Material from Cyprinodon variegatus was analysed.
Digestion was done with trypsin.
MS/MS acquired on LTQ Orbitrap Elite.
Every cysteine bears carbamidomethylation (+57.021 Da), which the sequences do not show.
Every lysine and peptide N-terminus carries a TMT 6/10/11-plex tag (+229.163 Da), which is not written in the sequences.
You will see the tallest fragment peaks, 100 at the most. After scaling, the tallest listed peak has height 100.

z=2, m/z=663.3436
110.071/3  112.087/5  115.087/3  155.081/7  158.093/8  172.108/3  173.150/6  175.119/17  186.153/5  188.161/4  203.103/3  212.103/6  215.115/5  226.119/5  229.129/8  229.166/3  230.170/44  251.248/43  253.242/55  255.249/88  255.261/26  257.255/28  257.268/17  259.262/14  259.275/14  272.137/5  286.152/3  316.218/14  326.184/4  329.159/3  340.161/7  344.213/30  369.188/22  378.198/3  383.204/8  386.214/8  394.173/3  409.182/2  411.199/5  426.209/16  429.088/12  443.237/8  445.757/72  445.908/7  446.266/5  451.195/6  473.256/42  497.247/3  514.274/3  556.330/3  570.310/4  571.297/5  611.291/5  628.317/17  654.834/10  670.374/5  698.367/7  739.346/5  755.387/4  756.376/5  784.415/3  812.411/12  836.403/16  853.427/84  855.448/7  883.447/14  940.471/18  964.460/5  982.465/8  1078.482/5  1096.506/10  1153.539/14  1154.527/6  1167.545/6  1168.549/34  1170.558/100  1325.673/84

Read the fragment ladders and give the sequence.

Given a precursor m/z of 663.3436 and a charge of 2+, the neutral mass equals 1324.673 Da.

We read the y series from the C-terminus, starting from water plus a proton (19.018):
y1 175.119: +156.101 = R
y? 386.214: +211.095 = a gap, perhaps N + P
y? 443.237: +57.023 = G
y? 514.274: +71.037 = A
y? 571.297: +57.023 = G
y? 628.317: +57.020 = G
y? 756.376: +128.059 = Q
y? 853.427: +97.051 = P
y? 982.465: +129.038 = E
The gap from the last y ion to the whole peptide (MH+) is 343.21, which corresponds to N with the terminal +229.16

b ions read from the N-terminal end; the starting point is a proton (1.007):
b1 344.213: +343.206 = N with the terminal +229.16
b2 473.256: +129.043 = E
b3 570.310: +97.054 = P
b4 698.367: +128.057 = Q
b5 755.387: +57.020 = G
b6 812.411: +57.024 = G
b7 883.447: +71.036 = A
b8 940.471: +57.024 = G

Combined: NEPQGGAG{211.095}R. These steps give only the mass of each gap.

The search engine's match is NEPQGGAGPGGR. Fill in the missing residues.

211.095 Da is PGG, whose residues add up to 211.096.
Total: 1324.669 Da calculated, 1324.673 Da from the precursor.

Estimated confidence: almost certain
Identified fragments:
112.09	immonium R-NH3
158.09	y(1)-NH3
175.12	y(1)
212.10	int. GPG
215.12	y(2)-NH3
226.12	int. AGP
230.17	intact tag
272.14	y(3)-NH3
286.15	y(7)^2
316.22	a(1)
340.16	int. PQGG
344.21	b(1)
369.19	y(4)-NH3
386.21	y(4)
411.20	int. PQGGA
426.21	y(5)-NH3
443.24	y(5)
473.26	b(2)
497.25	y(6)-NH3
514.27	y(6)
570.31	b(3)
571.30	y(7)
611.29	y(8)-NH3
628.32	y(8)
654.83	precursor-NH3^2
670.37	a(4)
698.37	b(4)
739.35	y(9)-NH3
755.39	b(5)
756.38	y(9)
784.42	a(6)
812.41	b(6)
836.40	y(10)-NH3
853.43	y(10)
855.45	a(7)
883.45	b(7)
940.47	b(8)
964.46	y(11)-H2O
982.47	y(11)
1325.67	precursor